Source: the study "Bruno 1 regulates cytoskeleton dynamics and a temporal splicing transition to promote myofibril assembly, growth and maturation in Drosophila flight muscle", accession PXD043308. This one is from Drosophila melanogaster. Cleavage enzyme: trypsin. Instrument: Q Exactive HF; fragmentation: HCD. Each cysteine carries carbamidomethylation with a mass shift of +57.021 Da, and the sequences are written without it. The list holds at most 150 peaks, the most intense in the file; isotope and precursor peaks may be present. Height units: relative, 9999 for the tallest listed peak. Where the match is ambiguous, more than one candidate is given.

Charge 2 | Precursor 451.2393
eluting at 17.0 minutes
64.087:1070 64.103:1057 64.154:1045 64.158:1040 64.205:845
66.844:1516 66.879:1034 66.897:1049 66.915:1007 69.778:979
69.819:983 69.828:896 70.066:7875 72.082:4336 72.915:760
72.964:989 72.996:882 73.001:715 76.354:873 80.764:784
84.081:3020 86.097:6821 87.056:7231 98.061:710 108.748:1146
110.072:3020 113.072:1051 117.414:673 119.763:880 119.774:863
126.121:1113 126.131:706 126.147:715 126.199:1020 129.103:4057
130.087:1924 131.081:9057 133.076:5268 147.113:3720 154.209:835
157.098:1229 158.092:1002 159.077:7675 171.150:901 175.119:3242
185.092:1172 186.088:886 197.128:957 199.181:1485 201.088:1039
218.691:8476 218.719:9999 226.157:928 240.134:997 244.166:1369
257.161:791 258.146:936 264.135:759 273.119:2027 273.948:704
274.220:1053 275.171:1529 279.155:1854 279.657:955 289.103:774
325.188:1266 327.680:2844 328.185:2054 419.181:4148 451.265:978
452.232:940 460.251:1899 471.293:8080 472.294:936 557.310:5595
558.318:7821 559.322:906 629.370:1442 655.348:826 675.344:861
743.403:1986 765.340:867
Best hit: ASNASPVQK
Certainty: confident
Other candidates: none close
Modifications: none | Calculated mass: 900.4665 Da | Precursor error: -2.7 ppm | Stretches of unproven order: A1-S2, P6-V7
Ions assigned: 147.113 [y1], 275.171 [y2], 471.293 [y4], 558.318 [y5], 629.370 [y6], 743.403 [y7], 159.077 [b2], 273.119 [b3], 129.103 [y1-H2O], 130.087 [y1-NH3], 257.161 [y2-H2O], 258.146 [y2-NH3], 131.081 [a2], 325.188 [int. PVQ], 70.066 [imm P], 72.082 [imm V], 84.081 [imm K-NH3], 87.056 [imm N], 472.294 [y4 M+1], 559.322 [y5 M+1]